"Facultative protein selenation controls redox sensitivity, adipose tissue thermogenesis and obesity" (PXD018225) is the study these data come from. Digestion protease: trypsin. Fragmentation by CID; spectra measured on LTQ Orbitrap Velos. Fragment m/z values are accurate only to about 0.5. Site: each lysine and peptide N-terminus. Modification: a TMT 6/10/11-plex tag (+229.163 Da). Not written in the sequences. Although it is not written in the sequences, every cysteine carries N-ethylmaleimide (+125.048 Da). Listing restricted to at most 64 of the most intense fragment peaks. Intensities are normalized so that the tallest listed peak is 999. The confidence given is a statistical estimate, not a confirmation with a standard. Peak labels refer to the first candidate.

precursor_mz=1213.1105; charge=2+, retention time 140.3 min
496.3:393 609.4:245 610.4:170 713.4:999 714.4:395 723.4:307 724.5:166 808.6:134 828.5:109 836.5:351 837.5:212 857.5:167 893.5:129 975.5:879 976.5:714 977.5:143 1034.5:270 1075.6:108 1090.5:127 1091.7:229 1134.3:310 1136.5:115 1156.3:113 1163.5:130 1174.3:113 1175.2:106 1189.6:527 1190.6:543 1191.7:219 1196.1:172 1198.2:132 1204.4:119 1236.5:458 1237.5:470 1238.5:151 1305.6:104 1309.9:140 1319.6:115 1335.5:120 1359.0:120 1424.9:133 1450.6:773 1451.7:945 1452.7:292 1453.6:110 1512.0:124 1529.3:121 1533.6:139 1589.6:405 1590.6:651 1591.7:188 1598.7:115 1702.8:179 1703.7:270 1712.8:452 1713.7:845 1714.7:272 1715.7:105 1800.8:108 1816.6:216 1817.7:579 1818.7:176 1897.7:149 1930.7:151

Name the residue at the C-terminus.
The residue is arginine (R).

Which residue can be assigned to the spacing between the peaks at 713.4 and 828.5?
The gap comes to 115.1. The residue that fits is aspartate (D), residue mass 115.0.

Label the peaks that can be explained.
- y7+, 713.4
- y8+, 828.5
- y9+, 975.5
- y10+, 1090.5
- y11+, 1189.6
- y14+, 1589.6
- y15+, 1702.8
- b2+, 496.3
- b3+, 609.4
- b4+, 723.4
- b5+, 836.5
- b6+, 893.5
- b8+, 1236.5
- b9+, 1335.5
- b10+, 1450.6
- b12+, 1712.8
- a5+, 808.6
- y7+ 13C, 714.4
- b4+ 13C, 724.5
- b5+ 13C, 837.5

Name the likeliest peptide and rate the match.
EHINLGCDVDFDIAGPSIR
Certainty: confident

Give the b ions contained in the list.
b2, b3, b4, b5, b6, b8, b9, b10 and b12.

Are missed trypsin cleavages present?
Zero.

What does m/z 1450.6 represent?
You are looking at b10+ at m/z 1450.6, which corresponds to the first 10 residues (EHINLGCDVD), charge 1+.

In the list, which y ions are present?
y7, y8, y9, y10, y11, y14 and y15.